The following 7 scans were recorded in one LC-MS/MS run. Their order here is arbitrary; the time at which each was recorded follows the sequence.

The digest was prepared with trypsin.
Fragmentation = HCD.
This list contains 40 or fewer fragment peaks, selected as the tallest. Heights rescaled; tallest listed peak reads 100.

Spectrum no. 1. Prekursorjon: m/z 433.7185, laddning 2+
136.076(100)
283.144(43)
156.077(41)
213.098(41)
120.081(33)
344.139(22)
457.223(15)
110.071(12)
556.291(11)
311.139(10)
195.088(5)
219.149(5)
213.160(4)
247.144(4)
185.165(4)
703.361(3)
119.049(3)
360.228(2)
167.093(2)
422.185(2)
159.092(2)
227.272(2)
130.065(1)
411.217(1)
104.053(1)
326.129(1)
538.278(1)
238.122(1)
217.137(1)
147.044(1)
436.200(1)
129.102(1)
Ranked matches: {"YFVLMGH": "90%"}
Peak assignments: 136.076 Imm-Y, 283.144 a_2, 156.077 y_1, 213.098 y_2, 120.081 Imm-F, 344.139 y_3, 457.223 y_4, 110.071 Imm-H, 556.291 y_5, 311.139 b_2, 195.088 y_2-H2O, 219.149 int. FV-CO, 213.160 int. VL, 247.144 int. FV, 185.165 int. VL-CO, 703.361 y_6, 360.228 int. FVL, 104.053 Imm-M, 326.129 y_3-H2O
tR = 38.7 min

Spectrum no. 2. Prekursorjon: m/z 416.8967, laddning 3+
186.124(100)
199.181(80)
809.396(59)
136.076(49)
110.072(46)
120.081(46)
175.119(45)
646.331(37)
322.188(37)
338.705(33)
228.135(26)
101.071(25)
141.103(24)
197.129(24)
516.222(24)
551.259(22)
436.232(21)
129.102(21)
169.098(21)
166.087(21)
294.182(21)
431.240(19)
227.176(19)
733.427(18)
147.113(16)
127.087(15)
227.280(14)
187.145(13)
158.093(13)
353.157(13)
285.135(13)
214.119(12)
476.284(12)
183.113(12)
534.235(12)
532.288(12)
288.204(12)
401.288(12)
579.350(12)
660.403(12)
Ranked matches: {"LLNVYNTHFK": "99%"}
Peak assignments: 199.181 a_2, 809.396 y_6, 136.076 Imm-Y, 110.072 Imm-H, 120.081 Imm-F, 646.331 y_5, 516.222 int. YNTH, 129.102 y_1-H2O, 294.182 y_2, 431.240 y_3, 227.176 b_2, 147.113 y_1, 353.157 int. NTH, 532.288 y_4
tR = 26.3 min

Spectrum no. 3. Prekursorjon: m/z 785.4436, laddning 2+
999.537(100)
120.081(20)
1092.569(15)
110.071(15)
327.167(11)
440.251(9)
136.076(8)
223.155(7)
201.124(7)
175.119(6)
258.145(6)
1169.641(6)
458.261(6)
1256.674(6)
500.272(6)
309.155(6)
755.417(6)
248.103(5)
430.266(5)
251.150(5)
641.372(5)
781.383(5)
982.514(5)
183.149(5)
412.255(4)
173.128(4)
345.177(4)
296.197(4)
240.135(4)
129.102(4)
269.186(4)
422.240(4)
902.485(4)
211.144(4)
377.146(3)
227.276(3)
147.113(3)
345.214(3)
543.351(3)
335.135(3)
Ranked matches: {"LSLSGIPFNGPIGAAR": "99%"}
Peak assignments: 999.537 y_10, 120.081 Imm-F, 440.251 b_5-H2O, 201.124 b_2, 175.119 y_1, 258.145 int. LSG, 1169.641 y_12, 458.261 b_5, 1256.674 y_13, 500.272 y_10^2, 755.417 y_8, 430.266 a_5, 641.372 y_7, 982.514 y_10-NH3, 183.149 int. IP-CO, 173.128 a_2, 345.177 int. SLSG, 296.197 b_3-H2O, 240.135 int. LSG-H2O, 902.485 y_9, 211.144 int. IP
tR = 59.8 min

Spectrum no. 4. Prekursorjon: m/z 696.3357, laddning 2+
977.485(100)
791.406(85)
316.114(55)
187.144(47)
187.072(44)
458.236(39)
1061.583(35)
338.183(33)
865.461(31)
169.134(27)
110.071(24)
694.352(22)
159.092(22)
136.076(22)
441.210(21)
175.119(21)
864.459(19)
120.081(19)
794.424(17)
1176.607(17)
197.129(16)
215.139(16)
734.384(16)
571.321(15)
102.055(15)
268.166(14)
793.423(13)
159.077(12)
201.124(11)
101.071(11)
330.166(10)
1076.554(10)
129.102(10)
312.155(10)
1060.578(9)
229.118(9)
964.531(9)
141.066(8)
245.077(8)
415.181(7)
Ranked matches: {"ADEVWGYLPGER": "99%"}
Peak assignments: 977.485 y_8, 791.406 y_7, 316.114 b_3, 187.072 b_2, 458.236 y_4, 159.092 Imm-W, 136.076 Imm-Y, 441.210 y_4-NH3, 175.119 y_1, 734.384 y_6, 571.321 y_5, 102.055 Imm-E, 268.166 int. LPG, 159.077 a_2, 201.124 int. EV-CO, 1076.554 y_9, 229.118 int. EV, 245.077 int. DE, 415.181 b_4
tR = 47.9 min

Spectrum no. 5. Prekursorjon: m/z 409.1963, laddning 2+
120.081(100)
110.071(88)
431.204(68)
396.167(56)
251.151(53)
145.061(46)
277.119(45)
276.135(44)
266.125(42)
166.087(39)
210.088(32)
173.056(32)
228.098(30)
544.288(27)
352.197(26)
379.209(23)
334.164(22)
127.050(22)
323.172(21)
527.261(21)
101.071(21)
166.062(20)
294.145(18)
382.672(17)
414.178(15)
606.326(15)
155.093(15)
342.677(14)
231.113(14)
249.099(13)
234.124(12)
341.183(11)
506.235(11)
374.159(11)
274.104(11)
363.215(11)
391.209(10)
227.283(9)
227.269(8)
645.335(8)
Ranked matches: {"DGTIHQF": "98%"}
Peak assignments: 120.081 Imm-F, 110.071 Imm-H, 431.204 y_3, 251.151 int. IH, 145.061 a_2, 277.119 y_2-NH3, 276.135 y_2-H2O, 266.125 int. HQ, 166.087 y_1, 173.056 b_2, 544.288 y_4, 352.197 int. TIH, 379.209 int. IHQ, 323.172 y_5^2, 527.261 y_4-NH3, 101.071 Imm-Q, 294.145 y_2, 414.178 y_3-NH3, 342.677 y_6-H2O^2, 506.235 b_5-H2O, 274.104 b_3, 645.335 y_5
tR = 16.2 min

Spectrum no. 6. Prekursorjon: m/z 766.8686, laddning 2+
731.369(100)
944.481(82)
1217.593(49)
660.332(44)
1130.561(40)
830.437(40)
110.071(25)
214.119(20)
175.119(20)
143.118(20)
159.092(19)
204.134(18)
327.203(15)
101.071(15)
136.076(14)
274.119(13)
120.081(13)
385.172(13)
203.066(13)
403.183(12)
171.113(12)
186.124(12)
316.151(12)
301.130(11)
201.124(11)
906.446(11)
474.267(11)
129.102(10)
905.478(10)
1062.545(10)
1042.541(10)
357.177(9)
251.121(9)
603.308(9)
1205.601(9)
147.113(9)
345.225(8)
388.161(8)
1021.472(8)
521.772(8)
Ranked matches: {"SDISWNVAGEEAVR": "99%"}
Peak assignments: 731.369 y_7, 944.481 y_9, 1217.593 y_11, 660.332 y_6, 1130.561 y_10, 830.437 y_8, 214.119 int. NV, 175.119 y_1, 143.118 int. VA-CO, 159.092 Imm-W, 274.119 int. SW, 385.172 b_4-H2O, 203.066 b_2, 403.183 b_4, 171.113 int. VA, 186.124 int. NV-CO, 316.151 b_3, 301.130 int. WN, 201.124 int. IS, 474.267 y_4, 357.177 int. VAGE, 603.308 y_5, 345.225 y_3, 388.161 int. SWN
tR = 41.1 min

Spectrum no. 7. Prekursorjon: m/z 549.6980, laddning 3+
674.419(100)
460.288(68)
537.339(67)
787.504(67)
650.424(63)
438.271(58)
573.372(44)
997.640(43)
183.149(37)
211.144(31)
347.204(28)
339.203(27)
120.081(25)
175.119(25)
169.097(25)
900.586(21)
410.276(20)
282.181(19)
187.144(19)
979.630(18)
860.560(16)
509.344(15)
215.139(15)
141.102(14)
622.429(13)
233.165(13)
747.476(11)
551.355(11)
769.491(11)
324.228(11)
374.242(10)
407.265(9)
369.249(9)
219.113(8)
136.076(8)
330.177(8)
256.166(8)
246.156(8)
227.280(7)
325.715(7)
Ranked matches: {"PALGVVLPLLTILTAR": "90%"}
Peak assignments: 674.419 y_6, 460.288 y_4, 537.339 b_6, 787.504 y_7, 650.424 b_7, 438.271 b_5, 573.372 y_5, 997.640 y_9, 183.149 int. LP-CO, 211.144 int. LP, 347.204 y_3, 339.203 b_4, 175.119 y_1, 169.097 b_2, 900.586 y_8, 410.276 a_5, 282.181 b_3, 187.144 int. LT-CO, 979.630 y_9-H2O, 860.560 b_9, 509.344 a_6, 215.139 int. LT, 141.102 a_2, 622.429 a_7, 747.476 b_8, 769.491 y_7-H2O, 324.228 int. LPL, 369.249 int. LGVV, 330.177 y_3-NH3, 256.166 int. GVV, 246.156 y_2
tR = 96.7 min